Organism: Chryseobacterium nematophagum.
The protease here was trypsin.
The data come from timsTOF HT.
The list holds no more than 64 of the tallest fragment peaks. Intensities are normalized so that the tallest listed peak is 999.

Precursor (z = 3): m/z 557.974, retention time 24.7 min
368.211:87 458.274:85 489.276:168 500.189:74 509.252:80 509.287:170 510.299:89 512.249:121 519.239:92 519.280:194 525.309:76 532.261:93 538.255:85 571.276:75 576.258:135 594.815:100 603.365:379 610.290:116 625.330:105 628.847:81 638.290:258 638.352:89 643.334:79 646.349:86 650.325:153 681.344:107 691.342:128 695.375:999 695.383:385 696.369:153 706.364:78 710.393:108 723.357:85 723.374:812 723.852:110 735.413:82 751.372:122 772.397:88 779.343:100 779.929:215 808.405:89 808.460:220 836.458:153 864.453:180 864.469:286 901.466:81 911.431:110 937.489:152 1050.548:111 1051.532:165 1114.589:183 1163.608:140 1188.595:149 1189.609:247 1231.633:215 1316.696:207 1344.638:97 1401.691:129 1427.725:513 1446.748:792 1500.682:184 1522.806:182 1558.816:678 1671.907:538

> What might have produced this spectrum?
{"LIEKHNEIGQSYLK": "99%"}

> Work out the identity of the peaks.
y4 (510.299); y5 (638.352); y6 (695.375); y7 (808.460); y8 (937.489); y9 (1051.532); y10 (1188.595); y10^2 (594.815); y11 (1316.696); y12^2 (723.374); y13 (1558.816); y13^2 (779.929); b6 (735.413); b6^2 (368.211); b7 (864.453); b8^2 (489.276); b11^2 (625.330); y11-17^2 (650.325); y12-18 (1427.725); b5-18 (603.365); b11-18 (1231.633); parent^2 (836.458); parent (1671.907)

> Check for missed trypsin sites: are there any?
1 skipped, after K4.

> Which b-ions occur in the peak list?
b6, b7, b8 and b11.